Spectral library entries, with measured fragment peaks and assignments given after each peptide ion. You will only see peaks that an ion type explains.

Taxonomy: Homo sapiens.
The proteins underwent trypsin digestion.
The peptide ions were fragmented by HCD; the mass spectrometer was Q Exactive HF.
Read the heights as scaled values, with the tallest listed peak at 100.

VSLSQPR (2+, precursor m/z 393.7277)
60.045 (2.83) imm S
70.065 (35.45) imm P
72.081 (100.00) imm V
84.044 (5.37) imm Q-NH3
86.096 (38.23) imm L/I
101.071 (3.71) imm Q
112.087 (1.66) imm R-NH3
159.113 (12.59) a_2
169.097 (1.51) b_2-H2O
173.129 (4.44) internal SL-CO
175.119 (2.03) y_1
187.108 (6.40) b_2
201.124 (1.54) internal SL
255.145 (3.70) y_2-NH3
272.172 (3.90) y_2
400.230 (1.74) y_3
487.262 (14.75) y_4
600.348 (12.34) y_5
687.377 (18.57) y_6
Confidence: very high, 99%